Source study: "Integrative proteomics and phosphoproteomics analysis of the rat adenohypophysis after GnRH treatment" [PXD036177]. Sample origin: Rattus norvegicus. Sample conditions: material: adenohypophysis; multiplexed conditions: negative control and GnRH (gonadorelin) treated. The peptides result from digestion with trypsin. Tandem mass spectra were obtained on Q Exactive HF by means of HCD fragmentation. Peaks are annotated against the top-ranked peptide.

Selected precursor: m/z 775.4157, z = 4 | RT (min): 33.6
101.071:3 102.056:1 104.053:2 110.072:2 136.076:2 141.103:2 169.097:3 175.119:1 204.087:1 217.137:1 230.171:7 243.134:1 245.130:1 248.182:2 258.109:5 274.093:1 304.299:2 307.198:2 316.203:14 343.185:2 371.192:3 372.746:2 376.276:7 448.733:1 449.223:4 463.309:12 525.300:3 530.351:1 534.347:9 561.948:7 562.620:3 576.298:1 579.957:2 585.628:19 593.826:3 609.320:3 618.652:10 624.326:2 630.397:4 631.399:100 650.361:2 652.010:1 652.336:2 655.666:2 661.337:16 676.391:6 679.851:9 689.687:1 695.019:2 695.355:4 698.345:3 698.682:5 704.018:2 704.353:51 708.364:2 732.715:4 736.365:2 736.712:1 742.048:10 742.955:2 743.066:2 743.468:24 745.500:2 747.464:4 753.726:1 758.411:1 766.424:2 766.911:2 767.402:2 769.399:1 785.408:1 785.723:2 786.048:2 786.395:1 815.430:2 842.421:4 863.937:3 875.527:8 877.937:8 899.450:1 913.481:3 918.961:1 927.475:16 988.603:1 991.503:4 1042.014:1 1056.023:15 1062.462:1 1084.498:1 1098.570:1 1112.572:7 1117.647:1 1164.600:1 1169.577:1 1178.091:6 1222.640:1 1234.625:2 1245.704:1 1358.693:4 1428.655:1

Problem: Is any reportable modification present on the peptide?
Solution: Yes (a TMT 6/10/11-plex tag on the N-terminus and a TMT 6/10/11-plex tag on K26).

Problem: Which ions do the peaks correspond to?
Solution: immonium Q 101.071 | immonium E 102.056 | immonium M 104.053 | immonium H 110.072 | int. PA-CO 141.103 | int. PA 169.097 | cleaved tag 230.171 | int. EI 243.134 | int. QE 258.109 | y4-H2O^2 307.198 | y4^2 316.203 | int. QEI 371.192 | y5^2 372.746 | y1 376.276 | y2 463.309 | b8^2 525.300 | y3 534.347 | b15^3 561.948 | b16^3 585.628 | b9^2 593.826 | b17^3 618.652 | y4 631.399 | b18^3 661.337 | b11^2 679.851 | b19^3 704.353 | b12^2 708.364 | b20^3 742.048 | b14^2 785.408 | b21^3 785.723 | b15^2 842.421 | y6 875.527 | b16^2 877.937 | b17-NH3^2 918.961 | b17^2 927.475 | y7 988.603 | b18^2 991.503 | b19^2 1056.023 | b20^2 1112.572 | y8 1117.647 | b21-NH3^2 1169.577 | b21^2 1178.091 | b22^2 1234.625 | y9 1245.704 | b11 1358.693

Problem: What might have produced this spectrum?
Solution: [+229.1629]-GRPAPGFHHGDGPGNAVQEIMIPASK[+229.1629]
Posterior probability: 99%

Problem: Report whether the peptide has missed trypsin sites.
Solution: It has none.